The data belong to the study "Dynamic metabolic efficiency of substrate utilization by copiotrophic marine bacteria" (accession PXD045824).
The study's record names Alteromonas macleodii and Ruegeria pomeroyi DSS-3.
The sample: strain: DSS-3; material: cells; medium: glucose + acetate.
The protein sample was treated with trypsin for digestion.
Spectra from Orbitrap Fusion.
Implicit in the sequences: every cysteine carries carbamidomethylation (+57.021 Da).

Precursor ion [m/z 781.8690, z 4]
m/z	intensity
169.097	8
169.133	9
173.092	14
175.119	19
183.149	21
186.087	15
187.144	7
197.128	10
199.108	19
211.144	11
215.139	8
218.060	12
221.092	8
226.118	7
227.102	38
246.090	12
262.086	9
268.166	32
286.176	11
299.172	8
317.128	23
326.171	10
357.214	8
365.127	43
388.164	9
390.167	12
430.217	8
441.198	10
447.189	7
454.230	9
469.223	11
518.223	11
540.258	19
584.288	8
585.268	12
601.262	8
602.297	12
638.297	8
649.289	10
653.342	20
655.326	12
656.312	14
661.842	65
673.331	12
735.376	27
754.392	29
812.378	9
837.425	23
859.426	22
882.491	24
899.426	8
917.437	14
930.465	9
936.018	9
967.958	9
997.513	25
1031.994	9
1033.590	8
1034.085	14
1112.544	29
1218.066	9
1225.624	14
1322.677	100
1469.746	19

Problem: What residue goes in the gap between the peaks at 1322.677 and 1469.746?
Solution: The separation is 147.069, consistent with phenylalanine (F) at residue mass 147.068.

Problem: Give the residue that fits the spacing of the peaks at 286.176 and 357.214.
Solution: The two peaks differ by 71.038; this matches alanine (A), residue mass 71.037.

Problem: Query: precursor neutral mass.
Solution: Computed: 3123.447 Da. Method: (m/z − 1.00728) × 4.

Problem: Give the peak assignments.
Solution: 175.119 y1 +R, 469.223 y3 +YM, 540.258 y4 +A, 653.342 y5 +L, 754.392 y6 +T, 882.491 y7 +K, 997.513 y8 +D, 1112.544 y9 +D, 1225.624 y10 +I, 1322.677 y11 +P, 661.842 y11++, 1469.746 y12 +F, 735.376 y12++, 837.425 y14++ +GF, 917.437 y15++ +C, 967.958 y16++ +T, 1031.994 y18++ +GA, 173.092 b2 +AT, 286.176 b3 +I, 357.214 b4 +A, 602.297 b6 +NM, 673.331 b7 +A, 899.426 b9 +PE, 1218.066 y21-NH3++, 268.166 b3-H2O, 454.230 b5-NH3, 584.288 b6-H2O, 585.268 b6-NH3, 655.326 b7-H2O, 656.312 b7-NH3, 169.097 int AP, 183.149 int PI-CO, 186.087 int AN, 187.144 int TI-CO, 197.128 int TI-H2O, 199.108 int PE-CO, 211.144 int PI, 215.139 int TI, 218.060 int CG, 221.092 int YG, 227.102 int PE, 246.090 int NM, 262.086 int TC, 299.172 int IAN, 317.128 int ANM, 326.171 int PID, 365.127 int CGF, 388.164 int ANMA, 390.167 int PEY, 441.198 int PIDD, 447.189 int PEYG, 518.223 int PEYGA

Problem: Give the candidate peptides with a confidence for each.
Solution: ATIANMAPEYGATCGFFPIDDKTLAYMR
Certainty: 0.99

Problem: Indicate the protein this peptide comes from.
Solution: Aconitate hydratase (acnA, Q5LR20, Ruegeria pomeroyi), residues 308 to 335.

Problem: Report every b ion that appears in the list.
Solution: b2, b3, b4, b6, b7 and b9.

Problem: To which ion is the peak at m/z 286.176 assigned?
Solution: Peak at m/z 286.176, assigned b3: the first 3 residues (ATI), charge 1+.